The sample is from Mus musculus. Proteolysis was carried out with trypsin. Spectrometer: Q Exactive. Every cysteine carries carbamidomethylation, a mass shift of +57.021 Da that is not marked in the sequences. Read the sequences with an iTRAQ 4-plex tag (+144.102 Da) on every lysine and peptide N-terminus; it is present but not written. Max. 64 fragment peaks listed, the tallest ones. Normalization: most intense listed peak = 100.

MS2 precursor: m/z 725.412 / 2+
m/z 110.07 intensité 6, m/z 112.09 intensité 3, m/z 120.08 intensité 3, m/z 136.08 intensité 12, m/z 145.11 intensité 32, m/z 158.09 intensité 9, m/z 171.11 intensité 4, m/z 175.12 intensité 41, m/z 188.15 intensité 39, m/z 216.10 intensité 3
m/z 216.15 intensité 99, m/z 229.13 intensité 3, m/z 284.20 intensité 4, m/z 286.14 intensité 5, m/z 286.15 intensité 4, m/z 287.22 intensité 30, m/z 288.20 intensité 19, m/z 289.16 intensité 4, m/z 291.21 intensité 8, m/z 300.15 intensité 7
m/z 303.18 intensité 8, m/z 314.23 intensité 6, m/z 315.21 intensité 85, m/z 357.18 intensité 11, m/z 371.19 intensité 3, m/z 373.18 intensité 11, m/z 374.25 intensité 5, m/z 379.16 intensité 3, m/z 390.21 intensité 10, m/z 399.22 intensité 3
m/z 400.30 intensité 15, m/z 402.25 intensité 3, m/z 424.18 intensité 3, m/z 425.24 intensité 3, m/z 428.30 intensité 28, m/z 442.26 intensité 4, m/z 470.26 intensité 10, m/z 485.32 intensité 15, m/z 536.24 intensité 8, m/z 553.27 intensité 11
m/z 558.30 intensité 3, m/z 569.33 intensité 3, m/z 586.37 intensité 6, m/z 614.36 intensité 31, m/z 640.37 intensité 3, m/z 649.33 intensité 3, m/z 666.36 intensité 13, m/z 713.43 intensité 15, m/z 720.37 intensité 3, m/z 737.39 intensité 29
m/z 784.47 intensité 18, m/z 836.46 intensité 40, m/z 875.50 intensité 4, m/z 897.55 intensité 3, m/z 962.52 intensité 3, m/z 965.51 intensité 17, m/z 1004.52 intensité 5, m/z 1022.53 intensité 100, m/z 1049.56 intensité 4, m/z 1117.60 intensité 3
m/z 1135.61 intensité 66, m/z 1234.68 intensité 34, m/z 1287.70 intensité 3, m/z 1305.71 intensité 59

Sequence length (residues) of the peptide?
Peptide length = 13 residues.

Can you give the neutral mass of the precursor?
1448.809 Da, where the mass equals 2 times (m/z − 1.00728).

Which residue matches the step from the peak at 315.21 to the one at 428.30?
The gap comes to 113.09. The residue that fits is leucine or isoleucine (L/I), residue mass 113.08.

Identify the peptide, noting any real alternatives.
AVLGEVALYSGAR (99%)

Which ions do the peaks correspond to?
ion	m/z
immonium R-NH3	112.09
immonium Y	136.08
cleaved tag	145.11
y1-NH3	158.09
int(LG)	171.11
y1	175.12
a1	188.15
int(SGA)	216.10
b1	216.15
y2-NH3	229.13
int(VAL)	284.20
int(GEV)	286.14
y3-NH3	286.15
a2	287.22
int(LGE)	300.15
y3	303.18
b2	315.21
int(GEVA)	357.18
y4-NH3	373.18
int(YSGA)	379.16
y4	390.21
int(VLGE)	399.22
a3	400.30
b3	428.30
b4	485.32
y5-NH3	536.24
y5	553.27
a5	586.37
b5	614.36
y6-NH3	649.33
y6	666.36
b6	713.43
y7-NH3	720.37
y7	737.39
b7	784.47
y8	836.46
b8	897.55
y9	965.51
y10-H2O	1004.52
y10	1022.53
y11-H2O	1117.60
y11	1135.61
y12	1234.68

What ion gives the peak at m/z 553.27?
The m/z 553.27 peak is y5, meaning the last 5 residues (YSGAR), charge 1+.

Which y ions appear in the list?
y1, y3, y4, y5, y6, y7, y8, y9, y10, y11 and y12.